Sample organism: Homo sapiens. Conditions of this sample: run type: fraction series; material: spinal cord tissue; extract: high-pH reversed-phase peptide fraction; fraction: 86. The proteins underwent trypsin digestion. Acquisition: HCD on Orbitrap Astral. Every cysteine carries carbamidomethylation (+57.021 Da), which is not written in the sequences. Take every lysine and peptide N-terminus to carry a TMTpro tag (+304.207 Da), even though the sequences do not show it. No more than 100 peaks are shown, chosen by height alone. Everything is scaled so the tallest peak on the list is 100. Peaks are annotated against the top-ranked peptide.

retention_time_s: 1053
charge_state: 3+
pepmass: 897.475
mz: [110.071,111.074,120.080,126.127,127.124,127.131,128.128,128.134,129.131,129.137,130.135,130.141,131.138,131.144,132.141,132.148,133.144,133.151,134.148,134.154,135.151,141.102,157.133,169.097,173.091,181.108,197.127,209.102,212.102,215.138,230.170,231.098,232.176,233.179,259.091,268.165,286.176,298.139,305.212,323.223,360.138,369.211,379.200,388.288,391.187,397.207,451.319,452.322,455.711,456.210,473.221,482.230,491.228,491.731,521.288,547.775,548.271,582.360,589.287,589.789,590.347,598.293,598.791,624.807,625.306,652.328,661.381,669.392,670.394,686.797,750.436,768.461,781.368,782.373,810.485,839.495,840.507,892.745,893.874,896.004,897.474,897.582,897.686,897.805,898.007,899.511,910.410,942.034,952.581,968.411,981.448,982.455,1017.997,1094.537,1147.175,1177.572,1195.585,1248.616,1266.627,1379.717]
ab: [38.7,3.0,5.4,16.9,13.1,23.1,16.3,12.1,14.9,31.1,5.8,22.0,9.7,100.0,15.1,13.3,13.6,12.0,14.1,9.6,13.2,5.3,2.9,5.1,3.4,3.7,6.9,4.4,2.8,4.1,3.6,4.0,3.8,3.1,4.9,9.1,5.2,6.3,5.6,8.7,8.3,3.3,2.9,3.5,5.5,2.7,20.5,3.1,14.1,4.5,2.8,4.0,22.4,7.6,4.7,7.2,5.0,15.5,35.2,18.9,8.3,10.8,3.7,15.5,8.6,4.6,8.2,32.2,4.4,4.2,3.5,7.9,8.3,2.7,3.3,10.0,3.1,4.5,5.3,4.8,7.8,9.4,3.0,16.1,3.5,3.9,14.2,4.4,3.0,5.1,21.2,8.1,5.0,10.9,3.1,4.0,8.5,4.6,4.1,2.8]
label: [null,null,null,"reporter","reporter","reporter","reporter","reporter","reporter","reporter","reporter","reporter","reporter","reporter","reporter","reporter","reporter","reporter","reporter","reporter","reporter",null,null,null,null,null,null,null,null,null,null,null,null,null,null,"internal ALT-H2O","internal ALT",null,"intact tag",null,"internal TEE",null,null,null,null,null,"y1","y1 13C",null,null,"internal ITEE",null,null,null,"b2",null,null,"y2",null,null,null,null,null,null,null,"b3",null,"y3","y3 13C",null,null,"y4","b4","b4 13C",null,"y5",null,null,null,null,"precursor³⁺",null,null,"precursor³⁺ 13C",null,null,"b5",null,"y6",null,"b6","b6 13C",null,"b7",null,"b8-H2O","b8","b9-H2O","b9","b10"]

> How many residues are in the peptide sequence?
Its length is 19 residues.

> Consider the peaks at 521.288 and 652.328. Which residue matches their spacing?
The match is methionine (M): gap 131.040, residue mass 131.040.

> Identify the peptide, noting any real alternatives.
  SEMEEALTAITEELAVSMK: 0.99